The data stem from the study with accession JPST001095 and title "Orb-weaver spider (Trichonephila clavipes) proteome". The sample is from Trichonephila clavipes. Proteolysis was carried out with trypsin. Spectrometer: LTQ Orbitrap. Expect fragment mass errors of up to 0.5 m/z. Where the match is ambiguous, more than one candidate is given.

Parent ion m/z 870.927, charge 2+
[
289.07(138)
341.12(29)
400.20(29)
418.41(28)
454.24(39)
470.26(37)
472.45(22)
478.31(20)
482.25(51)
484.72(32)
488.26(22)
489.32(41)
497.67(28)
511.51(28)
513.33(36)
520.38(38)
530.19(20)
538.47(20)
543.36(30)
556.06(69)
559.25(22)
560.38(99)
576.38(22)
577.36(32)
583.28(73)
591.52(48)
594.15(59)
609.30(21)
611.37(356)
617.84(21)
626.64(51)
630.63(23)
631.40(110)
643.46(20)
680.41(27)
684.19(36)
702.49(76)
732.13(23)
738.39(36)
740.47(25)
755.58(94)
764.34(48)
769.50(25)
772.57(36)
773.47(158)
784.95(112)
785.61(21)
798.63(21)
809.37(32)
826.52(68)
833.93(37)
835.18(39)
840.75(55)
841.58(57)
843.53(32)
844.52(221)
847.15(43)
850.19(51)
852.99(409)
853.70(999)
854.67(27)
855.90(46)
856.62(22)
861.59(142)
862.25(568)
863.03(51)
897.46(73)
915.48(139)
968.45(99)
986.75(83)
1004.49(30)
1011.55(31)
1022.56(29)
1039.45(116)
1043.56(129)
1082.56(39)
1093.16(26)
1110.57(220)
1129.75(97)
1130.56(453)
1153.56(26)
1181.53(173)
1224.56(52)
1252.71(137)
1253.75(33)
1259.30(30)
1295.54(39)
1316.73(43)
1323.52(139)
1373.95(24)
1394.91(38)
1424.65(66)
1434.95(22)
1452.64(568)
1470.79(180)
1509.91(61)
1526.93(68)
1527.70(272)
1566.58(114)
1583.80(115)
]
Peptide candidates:
#1 GRGPGGESGAAAAAAAAEGGR (prob. 90%)
Modified residues: none
Monoisotopic mass: 1739.8299 Da
Matched intensity: 56%
Observed mass: 1739.839 Da
Order not fixed by the main ion series: G1-R2, P4-G5
Fragment assignments:
| m/z | ion |
|---|---|
| 289.07 | y3+ |
| 418.41 | y4+ |
| 489.32 | y5+ |
| 560.38 | y6+ |
| 631.40 | y7+ |
| 702.49 | y8+ |
| 773.47 | y9+ |
| 844.52 | y10+ |
| 915.48 | y11+ |
| 986.75 | y12+ |
| 1043.56 | y13+ |
| 1130.56 | y14+ |
| 1316.73 | y16+ |
| 1470.79 | y18+ |
| 1527.70 | y19+ |
| 482.25 | b6+ |
| 611.37 | b7+ |
| 968.45 | b12+ |
| 1039.45 | b13+ |
| 1110.57 | b14+ |
| 1181.53 | b15+ |
| 1252.71 | b16+ |
| 1323.52 | b17+ |
| 1452.64 | b18+ |
| 1566.58 | b20+ |
| 400.20 | y4-H2O+ |
| 543.36 | y6-NH3+ |
| 594.15 | b7-NH3+ |
| 680.41 | b8-H2O+ |
| 738.39 | b9-NH3+ |
| 809.37 | b10-NH3+ |
| 1022.56 | b13-NH3+ |
| 454.24 | a6+ |
| 583.28 | a7+ |
| 862.25 | precursor-H2O++ |
| 1253.75 | b16+ iso1 |